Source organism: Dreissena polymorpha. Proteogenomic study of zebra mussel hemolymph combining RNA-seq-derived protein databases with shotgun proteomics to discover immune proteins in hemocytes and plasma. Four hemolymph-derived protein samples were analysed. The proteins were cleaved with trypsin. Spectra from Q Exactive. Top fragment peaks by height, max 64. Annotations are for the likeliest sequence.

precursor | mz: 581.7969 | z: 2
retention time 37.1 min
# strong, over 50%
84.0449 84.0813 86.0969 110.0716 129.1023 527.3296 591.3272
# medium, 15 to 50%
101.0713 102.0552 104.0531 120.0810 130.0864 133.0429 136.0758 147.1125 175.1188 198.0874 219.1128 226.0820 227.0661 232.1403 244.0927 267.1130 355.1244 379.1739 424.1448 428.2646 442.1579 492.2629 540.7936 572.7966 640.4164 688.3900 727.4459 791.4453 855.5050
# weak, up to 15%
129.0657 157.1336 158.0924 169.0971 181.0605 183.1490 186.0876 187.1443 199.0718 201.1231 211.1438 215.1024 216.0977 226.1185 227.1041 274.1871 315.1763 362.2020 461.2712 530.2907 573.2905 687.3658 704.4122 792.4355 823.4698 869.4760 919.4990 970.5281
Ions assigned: immonium Q-NH3 = 84.0449, immonium L/I = 86.0969, a1 = 101.0713, immonium M = 104.0531, y1-NH3 = 158.0924, y1 = 175.1188, a2 = 216.0977, b2-H2O = 226.0820, b2-NH3 = 227.0661, y2 = 232.1403, b2 = 244.0927, y3-CH4SO = 315.1763, b3-NH3 = 355.1244, y3 = 379.1739, y4-CH4SO = 428.2646, b4-NH3 = 442.1579, y4 = 492.2629, y5-CH4SO = 527.3296, prec-H2O²⁺ = 572.7966, prec-NH3²⁺ = 573.2905, y5 = 591.3272, y6-CH4SO = 640.4164, y6 = 704.4122, y7-CH4SO = 727.4459, y7 = 791.4453, y8-CH4SO = 855.5050, y8 = 919.4990, y9-CH4SO = 970.5281
Sequence: QDQSIVLM(+15.99)GR (confidence 0.99)
Calculated mass: 1161.5812 Da; Share of listed intensity explained: 52%; Bond coverage: 8 of 9; Precursor neutral mass: 1161.579 Da; Order not fixed by the main ion series: Q1-D2